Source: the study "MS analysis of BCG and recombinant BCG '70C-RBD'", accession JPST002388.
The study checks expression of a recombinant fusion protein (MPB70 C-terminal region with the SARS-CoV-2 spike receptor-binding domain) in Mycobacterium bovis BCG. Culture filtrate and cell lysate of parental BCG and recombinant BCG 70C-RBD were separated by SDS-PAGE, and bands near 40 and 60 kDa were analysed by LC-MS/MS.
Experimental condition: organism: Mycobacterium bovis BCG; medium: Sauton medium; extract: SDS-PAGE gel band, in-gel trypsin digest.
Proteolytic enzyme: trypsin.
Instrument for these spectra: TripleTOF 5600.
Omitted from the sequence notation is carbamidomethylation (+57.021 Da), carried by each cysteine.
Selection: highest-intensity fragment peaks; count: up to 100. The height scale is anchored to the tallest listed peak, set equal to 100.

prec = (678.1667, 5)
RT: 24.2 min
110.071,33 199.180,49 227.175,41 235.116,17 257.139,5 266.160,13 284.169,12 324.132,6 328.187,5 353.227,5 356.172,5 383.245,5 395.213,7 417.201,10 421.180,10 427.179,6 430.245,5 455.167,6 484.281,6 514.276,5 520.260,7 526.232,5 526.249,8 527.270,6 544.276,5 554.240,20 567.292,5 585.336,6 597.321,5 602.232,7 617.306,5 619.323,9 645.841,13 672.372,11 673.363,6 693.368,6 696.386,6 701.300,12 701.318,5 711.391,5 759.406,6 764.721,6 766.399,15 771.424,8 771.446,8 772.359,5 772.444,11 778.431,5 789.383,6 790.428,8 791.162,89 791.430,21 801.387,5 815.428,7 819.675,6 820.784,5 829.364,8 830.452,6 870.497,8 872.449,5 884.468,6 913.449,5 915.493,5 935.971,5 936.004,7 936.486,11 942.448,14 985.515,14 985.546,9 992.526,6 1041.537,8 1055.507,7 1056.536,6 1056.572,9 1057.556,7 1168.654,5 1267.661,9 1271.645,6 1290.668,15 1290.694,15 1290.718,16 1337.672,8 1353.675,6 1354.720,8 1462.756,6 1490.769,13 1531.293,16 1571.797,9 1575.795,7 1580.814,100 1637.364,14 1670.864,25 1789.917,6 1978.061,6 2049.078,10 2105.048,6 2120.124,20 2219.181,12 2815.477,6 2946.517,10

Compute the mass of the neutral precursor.
3385.797 Da, calculated as (m/z − 1.00728) × 5.

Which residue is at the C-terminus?
The residue is lysine (K).

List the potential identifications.
1. LLVDMAHFAGLVAAGLHPSPVPHADVVSTTVHK 99%

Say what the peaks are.
110.071 = imm. H, 199.180 = a2, 227.175 = b2, 266.160 = y2-H2O, 284.169 = y2, 324.132 = int. HAD, 328.187 = int. LVD, 356.172 = int. AHF, 383.245 = y3, 421.180 = int. PHAD, 455.167 = int. DMAH, 484.281 = y4, 585.336 = y5, 597.321 = y11++, 617.306 = int. PVPHAD, 619.323 = int. PHADVV, 645.841 = y12++, 672.372 = y6, 696.386 = b14-H2O++, 771.446 = y7, 790.428 = b16++, 820.784 = y25+++, 870.497 = y8, 915.493 = y27+++, 985.546 = y9, 1056.572 = y10, 1290.668 = y12, 1531.293 = y30++, 1571.797 = y31-H2O++, 1580.814 = y31++, 1637.364 = y32++, 1670.864 = y16, 1789.917 = y17-H2O, 1978.061 = y19, 2049.078 = y20, 2120.124 = y21, 2219.181 = y22, 2815.477 = y28, 2946.517 = y29

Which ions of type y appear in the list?
y2, y3, y4, y5, y6, y7, y8, y9, y10, y11, y12, y16, y19, y20, y21, y22, y25, y27, y28, y29, y30, y31 and y32.